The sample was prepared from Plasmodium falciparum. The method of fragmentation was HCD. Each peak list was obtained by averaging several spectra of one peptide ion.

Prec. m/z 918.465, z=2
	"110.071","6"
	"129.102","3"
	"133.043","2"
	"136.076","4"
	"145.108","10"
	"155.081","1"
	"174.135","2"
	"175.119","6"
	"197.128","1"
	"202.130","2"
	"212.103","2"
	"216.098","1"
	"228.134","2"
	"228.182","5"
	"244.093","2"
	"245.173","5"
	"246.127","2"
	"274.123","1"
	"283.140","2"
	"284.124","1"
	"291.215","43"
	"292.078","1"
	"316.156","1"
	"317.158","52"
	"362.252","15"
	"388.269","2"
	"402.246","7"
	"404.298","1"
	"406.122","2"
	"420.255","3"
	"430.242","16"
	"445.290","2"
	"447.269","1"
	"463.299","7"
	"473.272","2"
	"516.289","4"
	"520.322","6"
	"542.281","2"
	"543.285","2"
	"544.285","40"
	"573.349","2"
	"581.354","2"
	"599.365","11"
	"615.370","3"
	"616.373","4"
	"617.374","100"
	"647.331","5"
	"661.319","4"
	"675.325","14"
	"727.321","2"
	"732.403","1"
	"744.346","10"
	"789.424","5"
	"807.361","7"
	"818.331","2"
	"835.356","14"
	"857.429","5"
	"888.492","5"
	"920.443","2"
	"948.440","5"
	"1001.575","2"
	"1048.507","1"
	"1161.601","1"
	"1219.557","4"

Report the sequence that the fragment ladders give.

Precursor m/z 918.465, charge 2+, neutral mass 1834.915 Da.

The y series goes from the C-terminus, and its starting value is water plus a proton (19.018):
y1 291.215: +272.197 = K(+144.10)
y2 362.252: +71.037 = A
y3 463.299: +101.047 = T
y4 520.322: +57.023 = G
y5 617.374: +97.052 = P
y6 732.403: +115.029 = D
y7 789.424: +57.021 = G
y8 888.492: +99.068 = V
y9 1001.575: +113.083 = L/I
y? 1161.601: +160.026 = a gap consistent with C + G
Interval from the last y ion to the full peptide (MH+): 674.32 = an open gap

b series, N-terminal end first, starting from the mass of a proton (1.007):
b1 202.130: +201.123 = G with the terminal +144.10
b2 317.158: +115.028 = D
b3 430.242: +113.084 = L/I
b4 544.285: +114.043 = N
b5 675.325: +131.040 = M
b? 835.356: +160.031 = a gap consistent with C + G
b? 948.440: +113.084 = L/I
b? 1219.557: +271.117 = a gap consistent with D + R

Together the steps give [+144.1021]-GDLNM(160.031 Da)LVGDPGTAK[+144.1021], with each open stretch written as its mass. Each L may be isoleucine.

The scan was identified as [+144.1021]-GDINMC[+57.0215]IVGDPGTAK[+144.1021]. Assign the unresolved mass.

- C[+57.0215]: calculated 160.031, observed 160.031
Whole peptide: calculated 1834.916 Da, measured 1834.915.

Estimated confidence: 0.99
Annotated peaks: 133.043 [Imm-C(cam)] | 145.108 [cleaved tag] | 155.081 [internal-PG] | 174.135 [a1] | 202.130 [b1] | 228.134 [internal-IN] | 246.127 [internal-C[+57.0215]I-CO] | 274.123 [internal-C[+57.0215]I] | 291.215 [y1] | 292.078 [internal-MC[+57.0215]] | 317.158 [b2] | 362.252 [y2] | 402.246 [a3] | 406.122 [internal-NMC[+57.0215]] | 430.242 [b3] | 445.290 [y3-H2O] | 463.299 [y3] | 516.289 [a4] | 520.322 [y4] | 544.285 [b4] | 599.365 [y5-H2O] | 617.374 [y5] | 647.331 [a5] | 675.325 [b5] | 732.403 [y6] | 789.424 [y7] | 807.361 [a6] | 818.331 [b6-NH3] | 835.356 [b6] | 888.492 [y8] | 920.443 [a7] | 948.440 [b7] | 1001.575 [y9] | 1161.601 [y10] | 1219.557 [b10]